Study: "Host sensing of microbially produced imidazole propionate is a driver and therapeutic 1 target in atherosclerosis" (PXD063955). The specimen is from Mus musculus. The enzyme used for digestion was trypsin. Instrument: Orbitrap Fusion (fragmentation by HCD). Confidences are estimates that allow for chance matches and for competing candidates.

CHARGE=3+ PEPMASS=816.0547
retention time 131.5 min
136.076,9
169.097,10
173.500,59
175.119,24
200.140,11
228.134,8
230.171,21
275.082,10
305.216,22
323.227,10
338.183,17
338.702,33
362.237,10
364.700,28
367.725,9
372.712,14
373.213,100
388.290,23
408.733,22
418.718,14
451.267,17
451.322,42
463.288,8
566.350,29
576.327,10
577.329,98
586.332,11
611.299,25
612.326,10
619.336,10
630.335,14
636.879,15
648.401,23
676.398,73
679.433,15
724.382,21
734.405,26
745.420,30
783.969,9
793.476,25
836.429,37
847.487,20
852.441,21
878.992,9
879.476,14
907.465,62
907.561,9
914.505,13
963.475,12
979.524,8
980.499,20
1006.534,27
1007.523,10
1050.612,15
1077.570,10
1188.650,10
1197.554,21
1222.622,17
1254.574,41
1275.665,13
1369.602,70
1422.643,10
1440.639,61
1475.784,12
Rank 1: [TMTpro]-GTNVC[Carbamidomethyl]AVAN[Deamidated]GGC[Carbamidomethyl]QQLC[Carbamidomethyl]LYR
Confidence in the match: 0.40
Lower-ranked matches: none of these (0.60)
Observed mass: 2445.142 Da
Marked peaks:
175.119  y1
338.183  y2
451.267  y3
611.299  y4
724.382  y5
852.441  y6
980.499  y7
1197.554  y9
1254.574  y10
1369.602  y11
1440.639  y12
362.237  b1
463.288  b2
577.329  b3
676.398  b4
836.429  b5
907.465  b6
1006.534  b7
1077.570  b8
963.475  y7-NH3
648.401  a4
879.476  a6
275.082  int(GGC[Carbamidomethyl])
136.076  imm(Y)
305.216  tag ion